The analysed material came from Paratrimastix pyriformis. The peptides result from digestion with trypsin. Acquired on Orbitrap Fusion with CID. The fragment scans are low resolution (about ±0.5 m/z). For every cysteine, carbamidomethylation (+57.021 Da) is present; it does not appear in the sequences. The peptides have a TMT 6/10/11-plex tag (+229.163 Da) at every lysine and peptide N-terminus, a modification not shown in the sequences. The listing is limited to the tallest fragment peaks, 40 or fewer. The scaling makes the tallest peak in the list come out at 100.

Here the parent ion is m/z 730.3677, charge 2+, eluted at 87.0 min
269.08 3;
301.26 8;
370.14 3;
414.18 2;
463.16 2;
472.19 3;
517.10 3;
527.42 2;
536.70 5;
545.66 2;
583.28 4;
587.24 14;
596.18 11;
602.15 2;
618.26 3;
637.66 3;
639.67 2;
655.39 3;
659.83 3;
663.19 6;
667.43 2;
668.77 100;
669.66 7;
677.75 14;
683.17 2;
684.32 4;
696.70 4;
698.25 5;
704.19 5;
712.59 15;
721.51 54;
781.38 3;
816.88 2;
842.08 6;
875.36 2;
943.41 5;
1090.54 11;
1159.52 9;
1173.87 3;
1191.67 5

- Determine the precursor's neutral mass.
  Computed: 1458.721 Da. Method: (m/z − 1.00728) × 2.

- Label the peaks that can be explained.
  - y2, 269.08
- b1, 301.26
- y3, 370.14
- y4, 517.10
- b4, 583.28
- y5, 618.26
- b5-NH3, 667.43
- b5, 684.32
- parent-H2O++, 721.51
- b8, 943.41
- b9, 1090.54
- y11, 1159.52
- b10, 1191.67

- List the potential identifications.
  APGQTGTTFTYS
Certainty: very high

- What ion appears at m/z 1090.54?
  At m/z 1090.54: b9, corresponding to the first 9 residues (APGQTGTTF), charge 1+.

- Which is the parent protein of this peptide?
  Rhamnogalacturonan II specific xylosyltransferase (PAPYR_10052, A0ABQ8UCM2), residues 727 to 738.

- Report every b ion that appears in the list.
  b1, b4, b5, b8, b9 and b10.